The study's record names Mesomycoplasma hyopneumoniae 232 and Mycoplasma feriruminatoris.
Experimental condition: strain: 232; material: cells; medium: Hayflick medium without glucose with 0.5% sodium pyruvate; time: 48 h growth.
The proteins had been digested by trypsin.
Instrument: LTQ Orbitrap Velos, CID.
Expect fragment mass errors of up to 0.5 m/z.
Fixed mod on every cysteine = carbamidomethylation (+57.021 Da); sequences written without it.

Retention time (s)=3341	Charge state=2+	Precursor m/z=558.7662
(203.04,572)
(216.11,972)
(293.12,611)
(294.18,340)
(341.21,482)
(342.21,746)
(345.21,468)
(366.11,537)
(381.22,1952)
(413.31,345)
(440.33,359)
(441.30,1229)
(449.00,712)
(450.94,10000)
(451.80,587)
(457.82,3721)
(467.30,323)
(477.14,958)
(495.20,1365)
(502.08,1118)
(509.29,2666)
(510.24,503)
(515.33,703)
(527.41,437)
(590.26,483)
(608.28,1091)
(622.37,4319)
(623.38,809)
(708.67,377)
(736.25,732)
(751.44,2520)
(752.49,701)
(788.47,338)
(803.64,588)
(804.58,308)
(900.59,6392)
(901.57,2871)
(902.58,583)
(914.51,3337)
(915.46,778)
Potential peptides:
#1 SDYEIQSFK	very strong, 99%
Mods: none
Chemical formula: C50H73N11O18
Precursor error: +3.9 ppm
Explained intensity: 48%
Measured neutral mass: 1115.518 Da
Fragment annotation:
294.18 → y2
381.22 → y3
509.29 → y4
622.37 → y5
751.44 → y6
914.51 → y7
457.82 → y7^2
515.33 → y8^2
203.04 → b2
366.11 → b3
495.20 → b4
608.28 → b5
736.25 → b6
477.14 → b4-H2O
590.26 → b5-H2O
510.24 → y4+i
623.38 → y5+i
752.49 → y6+i
915.46 → y7+i